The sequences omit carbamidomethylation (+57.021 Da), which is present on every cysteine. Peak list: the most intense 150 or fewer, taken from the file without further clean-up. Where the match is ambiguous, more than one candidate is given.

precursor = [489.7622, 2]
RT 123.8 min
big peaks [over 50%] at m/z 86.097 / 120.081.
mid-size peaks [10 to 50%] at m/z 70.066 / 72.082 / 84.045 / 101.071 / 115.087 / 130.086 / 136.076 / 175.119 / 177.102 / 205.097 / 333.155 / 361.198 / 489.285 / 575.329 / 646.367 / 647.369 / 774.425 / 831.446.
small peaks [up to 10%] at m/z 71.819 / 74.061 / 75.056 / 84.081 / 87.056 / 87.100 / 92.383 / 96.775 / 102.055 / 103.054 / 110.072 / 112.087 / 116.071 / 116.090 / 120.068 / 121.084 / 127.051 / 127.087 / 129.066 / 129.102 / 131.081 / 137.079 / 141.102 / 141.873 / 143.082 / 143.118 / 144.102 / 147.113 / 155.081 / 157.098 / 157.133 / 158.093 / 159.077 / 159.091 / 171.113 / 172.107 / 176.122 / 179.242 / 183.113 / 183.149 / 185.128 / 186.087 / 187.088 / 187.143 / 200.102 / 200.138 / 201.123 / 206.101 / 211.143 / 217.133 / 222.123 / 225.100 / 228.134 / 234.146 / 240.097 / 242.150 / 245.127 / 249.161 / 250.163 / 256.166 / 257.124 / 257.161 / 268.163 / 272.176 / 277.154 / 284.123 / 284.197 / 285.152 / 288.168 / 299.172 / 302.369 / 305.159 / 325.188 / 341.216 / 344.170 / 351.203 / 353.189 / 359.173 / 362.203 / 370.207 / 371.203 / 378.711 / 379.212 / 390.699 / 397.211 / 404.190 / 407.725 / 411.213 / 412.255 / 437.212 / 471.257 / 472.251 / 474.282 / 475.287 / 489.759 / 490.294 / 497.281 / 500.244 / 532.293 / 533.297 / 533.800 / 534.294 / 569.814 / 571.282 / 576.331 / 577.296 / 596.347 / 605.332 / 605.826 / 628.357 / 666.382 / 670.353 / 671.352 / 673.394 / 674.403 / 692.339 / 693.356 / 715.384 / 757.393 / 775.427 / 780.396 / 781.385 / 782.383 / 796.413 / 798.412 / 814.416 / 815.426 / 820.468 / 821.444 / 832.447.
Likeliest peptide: FGQATLWR
Chance of being right: 99%
Mods: none
Theoretical neutral mass: 977.5083 Da
Precursor mass error: +1.6 ppm
Explained intensity: 60%
Bond coverage: 7 of 7
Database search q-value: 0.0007
Order taken from the database: none
Assignments: y1 +R at 175.119 | y2 +W at 361.198 | y3 +L at 474.282 | y4 +T at 575.329 | y4 2+ at 288.168 | y5 +A at 646.367 | y6 +Q at 774.425 | y7 +G at 831.446 | b2 +FG at 205.097 | b3 +Q at 333.155 | b4 +A at 404.190 | y1-NH3 at 158.093 | y2-NH3 at 344.170 | y5-H2O at 628.357 | y6-NH3 at 757.393 | y6-H2O 2+ at 378.711 | y7-NH3 at 814.416 | b2-H2O at 187.088 | a2 at 177.102 | a3 at 305.159 | p 2+ at 489.759 | int QA-CO at 172.107 | int GQ at 186.087 | int QA at 200.102 | int GQA at 257.124 | immonium T at 74.061 | immonium Q-NH3 at 84.045 | immonium L/I at 86.097 | immonium Q at 101.071 | immonium R-NH3 at 112.087 | immonium F at 120.081 | immonium W at 159.091 | immonium L/I isotope at 87.100 | immonium F isotope at 121.084 | y1 isotope at 176.122 | b2 isotope at 206.101 | y2 isotope at 362.203 | y6-H2O 2+ isotope at 379.212 | y3 isotope at 475.287 | y4 isotope at 576.331 | y5 isotope at 647.369 | y6 isotope at 775.427 | y7-NH3 isotope at 815.426 | y7 isotope at 832.447

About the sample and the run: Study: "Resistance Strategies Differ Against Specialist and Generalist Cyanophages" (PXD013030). Proteolytic enzyme: trypsin. The measurements used Q Exactive as the mass spectrometer and HCD for fragmentation.